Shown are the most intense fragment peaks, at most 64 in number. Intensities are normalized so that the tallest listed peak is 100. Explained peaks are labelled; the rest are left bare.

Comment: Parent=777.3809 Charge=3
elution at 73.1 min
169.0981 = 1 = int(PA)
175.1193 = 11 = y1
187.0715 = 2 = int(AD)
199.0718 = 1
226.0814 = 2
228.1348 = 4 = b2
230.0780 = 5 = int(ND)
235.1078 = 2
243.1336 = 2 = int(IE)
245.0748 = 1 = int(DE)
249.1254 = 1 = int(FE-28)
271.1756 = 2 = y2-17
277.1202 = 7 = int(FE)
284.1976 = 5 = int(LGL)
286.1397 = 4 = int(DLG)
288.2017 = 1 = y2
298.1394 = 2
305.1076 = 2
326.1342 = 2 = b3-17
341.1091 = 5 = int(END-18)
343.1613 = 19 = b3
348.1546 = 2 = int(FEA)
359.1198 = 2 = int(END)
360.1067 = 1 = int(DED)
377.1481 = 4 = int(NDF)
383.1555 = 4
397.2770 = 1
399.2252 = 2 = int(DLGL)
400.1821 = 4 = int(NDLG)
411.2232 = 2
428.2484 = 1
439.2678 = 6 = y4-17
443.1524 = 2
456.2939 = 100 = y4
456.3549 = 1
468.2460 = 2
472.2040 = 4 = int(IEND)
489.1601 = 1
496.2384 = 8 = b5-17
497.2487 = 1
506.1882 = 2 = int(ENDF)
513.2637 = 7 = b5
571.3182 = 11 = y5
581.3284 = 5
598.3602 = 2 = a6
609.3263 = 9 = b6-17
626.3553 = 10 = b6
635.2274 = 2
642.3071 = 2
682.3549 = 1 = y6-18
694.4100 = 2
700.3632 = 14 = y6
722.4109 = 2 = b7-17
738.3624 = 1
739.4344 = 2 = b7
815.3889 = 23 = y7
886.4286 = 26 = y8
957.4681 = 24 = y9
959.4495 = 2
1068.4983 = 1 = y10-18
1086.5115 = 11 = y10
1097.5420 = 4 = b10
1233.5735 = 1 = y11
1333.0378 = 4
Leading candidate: LNDLGLIENDFEAADEDPALR
Estimated probability: 98%
Modifications: none | Theoretical neutral mass: 2329.1074 Da | Precursor error: +5.8 ppm | Explained intensity: 89% | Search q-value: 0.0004 | Organism: Sordaria macrospora | Neutral mass: 2329.121 Da

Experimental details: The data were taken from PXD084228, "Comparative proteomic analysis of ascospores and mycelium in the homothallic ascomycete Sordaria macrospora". Taxonomy: Sordaria macrospora. The study compares the proteomes of wild-type Sordaria macrospora sexual spores (ascospores) and vegetative mycelium to understand spore stress resistance. Three biological replicates per stage were analysed by label-free quantitative LC-MS after gel fractionation of each sample. The sample: genotype: wild type; medium: SWG medium. Peptides were generated by digestion with trypsin. The mass spectrometer used was Q Exactive HF, with HCD as the fragmentation method.